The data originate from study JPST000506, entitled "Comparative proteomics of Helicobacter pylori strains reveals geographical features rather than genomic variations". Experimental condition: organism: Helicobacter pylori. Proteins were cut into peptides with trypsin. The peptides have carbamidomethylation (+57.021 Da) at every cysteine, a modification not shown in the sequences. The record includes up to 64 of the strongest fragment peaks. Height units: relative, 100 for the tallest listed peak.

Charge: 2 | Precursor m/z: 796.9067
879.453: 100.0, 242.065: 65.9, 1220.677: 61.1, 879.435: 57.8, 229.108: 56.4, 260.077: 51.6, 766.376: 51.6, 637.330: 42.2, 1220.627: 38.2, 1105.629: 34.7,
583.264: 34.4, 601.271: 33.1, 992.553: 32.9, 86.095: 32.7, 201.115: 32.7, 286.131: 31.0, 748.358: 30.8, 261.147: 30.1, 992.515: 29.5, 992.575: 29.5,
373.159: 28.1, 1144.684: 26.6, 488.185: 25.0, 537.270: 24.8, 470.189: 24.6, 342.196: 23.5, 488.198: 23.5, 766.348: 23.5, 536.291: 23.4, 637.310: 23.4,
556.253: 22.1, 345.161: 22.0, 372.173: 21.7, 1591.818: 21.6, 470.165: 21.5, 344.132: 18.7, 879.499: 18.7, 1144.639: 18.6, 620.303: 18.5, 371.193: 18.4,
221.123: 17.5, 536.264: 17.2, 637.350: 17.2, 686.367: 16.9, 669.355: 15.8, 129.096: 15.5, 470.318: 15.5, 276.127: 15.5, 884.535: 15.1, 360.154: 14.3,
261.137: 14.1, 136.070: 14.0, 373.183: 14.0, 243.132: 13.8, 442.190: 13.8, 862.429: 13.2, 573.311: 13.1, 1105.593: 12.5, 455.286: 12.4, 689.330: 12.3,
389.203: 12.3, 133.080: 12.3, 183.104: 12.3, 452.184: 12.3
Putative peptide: GSDIDLILETFQNK
Confidence in the match: probable, 90%
Modifications: none | Molecular formula: C70H113N17O25 | Calculated mass: 1591.8094 Da | Precursor error: -6.6 ppm | Bonds covered: 6 of 13 | Neutral mass: 1591.799 Da
Interpreted peaks:
536.291 → y4
637.330 → y5
766.376 → y6
879.453 → y7
992.553 → y8
1105.629 → y9
488.198 → b5
601.271 → b6
620.303 → y5-NH3
748.358 → y6-H2O
862.429 → y7-NH3
470.189 → b5-H2O
583.264 → b6-H2O
455.286 → internal-IDLI
86.095 → Imm-L/I